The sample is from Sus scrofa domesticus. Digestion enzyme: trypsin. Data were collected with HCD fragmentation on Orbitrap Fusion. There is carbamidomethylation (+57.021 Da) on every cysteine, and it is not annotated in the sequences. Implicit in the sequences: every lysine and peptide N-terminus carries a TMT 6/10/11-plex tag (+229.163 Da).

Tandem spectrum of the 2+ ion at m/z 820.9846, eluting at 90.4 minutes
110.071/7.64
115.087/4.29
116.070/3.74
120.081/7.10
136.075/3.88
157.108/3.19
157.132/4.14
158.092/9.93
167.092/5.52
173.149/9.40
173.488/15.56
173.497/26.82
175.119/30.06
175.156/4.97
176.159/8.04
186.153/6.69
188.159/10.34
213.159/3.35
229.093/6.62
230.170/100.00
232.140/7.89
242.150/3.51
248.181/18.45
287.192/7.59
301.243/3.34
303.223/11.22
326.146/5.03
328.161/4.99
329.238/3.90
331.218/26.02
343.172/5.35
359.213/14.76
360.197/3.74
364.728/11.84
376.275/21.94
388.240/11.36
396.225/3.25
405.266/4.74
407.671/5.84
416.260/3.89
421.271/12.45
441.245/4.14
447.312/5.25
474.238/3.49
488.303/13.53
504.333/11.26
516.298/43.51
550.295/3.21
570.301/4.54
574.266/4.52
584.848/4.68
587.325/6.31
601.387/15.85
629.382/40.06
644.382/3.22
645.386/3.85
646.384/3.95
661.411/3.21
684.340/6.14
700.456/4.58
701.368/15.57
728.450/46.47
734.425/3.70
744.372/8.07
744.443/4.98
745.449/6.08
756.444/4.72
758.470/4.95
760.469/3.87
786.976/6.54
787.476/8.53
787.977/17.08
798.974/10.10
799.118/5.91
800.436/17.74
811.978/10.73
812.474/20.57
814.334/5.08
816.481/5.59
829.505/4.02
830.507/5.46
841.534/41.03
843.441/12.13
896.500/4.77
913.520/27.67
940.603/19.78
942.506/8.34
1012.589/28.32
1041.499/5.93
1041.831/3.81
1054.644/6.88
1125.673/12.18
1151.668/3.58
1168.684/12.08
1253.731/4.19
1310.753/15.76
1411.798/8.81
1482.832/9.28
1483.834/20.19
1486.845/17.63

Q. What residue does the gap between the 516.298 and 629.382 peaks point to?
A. Peak-to-peak difference 113.084; matches leucine or isoleucine (L/I), residue mass 113.084.

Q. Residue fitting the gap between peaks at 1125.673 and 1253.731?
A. The match is glutamine (Q): gap 128.058, residue mass 128.059.

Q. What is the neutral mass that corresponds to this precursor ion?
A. Result 1639.955 Da; calc: (m/z − 1.00728) × 2.

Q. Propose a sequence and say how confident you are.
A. TGQIVLVNNIQGR
ID confidence: secure, 99%

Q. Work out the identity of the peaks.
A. y_1-H2O 157.108 | y_1-NH3 158.092 | y_1 175.119 | int. IV 213.159 | int. NN 229.093 | whole tag 230.170 | y_2 232.140 | int. QI 242.150 | a_1 303.223 | int. VNN 328.161 | b_1 331.218 | y_3-NH3 343.172 | y_3 360.197 | b_2 388.240 | int. LVNN 441.245 | a_3 488.303 | b_3 516.298 | y_5-NH3 570.301 | y_5 587.325 | a_4 601.387 | b_4 629.382 | y_6-NH3 684.340 | a_5 700.456 | y_6 701.368 | b_5 728.450 | y_7 800.436 | p-H2O 2+ 811.978 | p-NH3 2+ 812.474 | b_6 841.534 | y_8-NH3 896.500 | y_8 913.520 | b_7 940.603 | y_9 1012.589 | b_8 1054.644 | y_10 1125.673 | b_9-NH3 1151.668 | b_9 1168.684 | y_11 1253.731 | y_12 1310.753

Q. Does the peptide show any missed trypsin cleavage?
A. No missed cleavages.

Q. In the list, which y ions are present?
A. y1, y2, y3, y5, y6, y7, y8, y9, y10, y11 and y12.